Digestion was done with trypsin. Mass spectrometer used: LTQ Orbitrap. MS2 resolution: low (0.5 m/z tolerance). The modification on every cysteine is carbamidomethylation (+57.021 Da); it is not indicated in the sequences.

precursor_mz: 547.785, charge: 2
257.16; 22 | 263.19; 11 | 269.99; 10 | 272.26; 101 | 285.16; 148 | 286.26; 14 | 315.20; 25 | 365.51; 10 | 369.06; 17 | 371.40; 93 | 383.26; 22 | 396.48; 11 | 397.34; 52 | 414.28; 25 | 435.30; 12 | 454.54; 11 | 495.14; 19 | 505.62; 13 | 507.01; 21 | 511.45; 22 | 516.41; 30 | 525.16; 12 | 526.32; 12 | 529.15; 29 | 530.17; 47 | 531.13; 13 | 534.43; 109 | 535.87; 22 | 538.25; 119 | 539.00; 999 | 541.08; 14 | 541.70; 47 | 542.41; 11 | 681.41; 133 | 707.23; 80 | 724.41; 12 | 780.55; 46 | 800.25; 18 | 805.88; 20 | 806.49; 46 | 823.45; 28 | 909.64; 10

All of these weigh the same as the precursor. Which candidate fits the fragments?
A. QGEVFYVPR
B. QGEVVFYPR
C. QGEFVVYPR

Candidate A, QGEVFYVPR. How many b and y ions match? 10 for A, 8 for B and 7 for C.

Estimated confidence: 99%
Peak identities: y2 +PR (272.26); y3 +V (371.40); y4 +Y (534.43); y5 +F (681.41); y6 +V (780.55); b3 +QGE (315.20); b4 +V (414.28); b6 +FY (724.41); b7 +V (823.45); y4-H2O (516.41); b4-NH3 (397.34); b6-NH3 (707.23); b7-NH3 (806.49); precursor-H2O 2+ (539.00)